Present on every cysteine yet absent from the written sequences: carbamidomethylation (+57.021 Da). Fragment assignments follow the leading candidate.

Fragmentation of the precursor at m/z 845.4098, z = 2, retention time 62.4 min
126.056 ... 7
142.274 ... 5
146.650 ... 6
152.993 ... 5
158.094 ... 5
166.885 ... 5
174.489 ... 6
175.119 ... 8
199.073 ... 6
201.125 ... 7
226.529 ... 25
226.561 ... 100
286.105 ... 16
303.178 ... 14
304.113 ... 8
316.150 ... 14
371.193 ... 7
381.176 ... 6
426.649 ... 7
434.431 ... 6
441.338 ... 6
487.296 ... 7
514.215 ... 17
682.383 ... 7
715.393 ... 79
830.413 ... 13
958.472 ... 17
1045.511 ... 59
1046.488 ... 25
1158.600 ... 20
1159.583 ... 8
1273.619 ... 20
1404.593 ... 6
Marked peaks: y1+ = 175.119, y2+ = 303.178, y4+ = 487.296, y6+ = 715.393, y7+ = 830.413, y8+ = 958.472, y9+ = 1045.511, y10+ = 1158.600, y11+ = 1273.619, b3+ = 304.113, y1-NH3+ = 158.094, b2-H2O+ = 199.073, b3-H2O+ = 286.105, b5-H2O+ = 514.215, SL internal = 201.125, SLD internal = 316.150
Sequences that fit:
1) ESSLDLSQDPMAIQR 99%
Mods: none | Chemical formula: C69H116N20O27S | Error: +0.6 ppm | Matched intensity: 57% | Bonds covered: 10 of 14 | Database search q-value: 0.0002 | Measured neutral mass: 1688.805 Da

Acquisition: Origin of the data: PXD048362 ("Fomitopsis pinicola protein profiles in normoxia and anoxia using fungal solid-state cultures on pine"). Taxonomy: Fomitopsis pinicola. The peptides come from proteins digested with trypsin. Measurements were performed with Orbitrap Exploris 480 as the instrument.